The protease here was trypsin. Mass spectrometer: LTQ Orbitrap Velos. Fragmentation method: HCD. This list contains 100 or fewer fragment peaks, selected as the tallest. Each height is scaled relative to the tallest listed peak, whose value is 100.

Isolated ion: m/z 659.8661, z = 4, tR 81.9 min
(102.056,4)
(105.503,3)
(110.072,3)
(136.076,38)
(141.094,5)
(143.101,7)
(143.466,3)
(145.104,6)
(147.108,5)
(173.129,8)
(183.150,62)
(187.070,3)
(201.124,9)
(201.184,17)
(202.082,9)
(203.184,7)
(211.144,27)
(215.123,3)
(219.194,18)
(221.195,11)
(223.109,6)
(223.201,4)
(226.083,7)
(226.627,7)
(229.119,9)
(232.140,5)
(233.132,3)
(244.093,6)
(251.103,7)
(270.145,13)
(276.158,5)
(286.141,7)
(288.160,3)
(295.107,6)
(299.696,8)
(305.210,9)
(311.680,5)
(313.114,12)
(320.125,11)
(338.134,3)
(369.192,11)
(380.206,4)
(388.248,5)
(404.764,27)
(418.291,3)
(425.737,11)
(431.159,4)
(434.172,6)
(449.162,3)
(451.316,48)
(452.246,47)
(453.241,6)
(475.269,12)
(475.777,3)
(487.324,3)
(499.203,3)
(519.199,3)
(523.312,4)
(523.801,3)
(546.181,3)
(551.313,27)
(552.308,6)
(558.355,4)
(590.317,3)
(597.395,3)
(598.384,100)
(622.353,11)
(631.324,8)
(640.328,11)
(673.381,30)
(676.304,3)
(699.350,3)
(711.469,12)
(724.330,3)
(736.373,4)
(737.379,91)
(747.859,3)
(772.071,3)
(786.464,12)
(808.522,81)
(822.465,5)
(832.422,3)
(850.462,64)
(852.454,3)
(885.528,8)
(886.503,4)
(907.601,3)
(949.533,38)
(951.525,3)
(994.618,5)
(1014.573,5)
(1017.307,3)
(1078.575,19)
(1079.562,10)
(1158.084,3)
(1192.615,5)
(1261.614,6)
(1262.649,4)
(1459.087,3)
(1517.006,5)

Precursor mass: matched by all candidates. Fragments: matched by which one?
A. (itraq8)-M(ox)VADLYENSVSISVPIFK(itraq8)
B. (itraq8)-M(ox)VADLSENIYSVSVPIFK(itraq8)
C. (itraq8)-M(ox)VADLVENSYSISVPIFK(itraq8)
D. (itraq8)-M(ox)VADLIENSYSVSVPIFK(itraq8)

C, that is, (itraq8)-M(ox)VADLVENSYSISVPIFK(itraq8). Matched b and y ion counts: 13 for A, 13 for B, 16 for C and 13 for D.

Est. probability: 99%
Matched peaks: [(451.316, "y1+ +K(itraq8)"), (598.384, "y2+ +F"), (299.696, "y2++"), (711.469, "y3+ +I"), (808.522, "y4+ +P"), (404.764, "y4++"), (907.601, "y5+ +V"), (994.618, "y6+ +S"), (452.246, "b1+ +(itraq8)-M(ox)"), (551.313, "b2+ +V"), (622.353, "b3+ +A"), (737.379, "b4+ +D"), (850.462, "b5+ +L"), (949.533, "b6+ +V"), (1078.575, "b7+ +E"), (1192.615, "b8+ +N"), (487.324, "b2-CH4SO+"), (558.355, "b3-CH4SO+"), (673.381, "b4-CH4SO+"), (786.464, "b5-CH4SO+"), (885.528, "b6-CH4SO+"), (1014.573, "b7-CH4SO+"), (822.465, "a5+"), (173.129, "internal SI-CO"), (183.150, "internal PI-CO"), (187.070, "internal AD"), (201.124, "internal SI"), (202.082, "internal NS"), (211.144, "internal PI"), (223.109, "internal SY-CO"), (226.083, "internal EN-H2O"), (229.119, "internal DL"), (244.093, "internal EN"), (251.103, "internal SY"), (286.141, "internal VAD"), (320.125, "internal SYS-H2O"), (338.134, "internal SYS"), (102.056, "immonium E"), (136.076, "immonium Y"), (305.210, "whole tag"), (453.241, "b1+ iso1"), (552.308, "b2+ iso1"), (1079.562, "b7+ iso1")]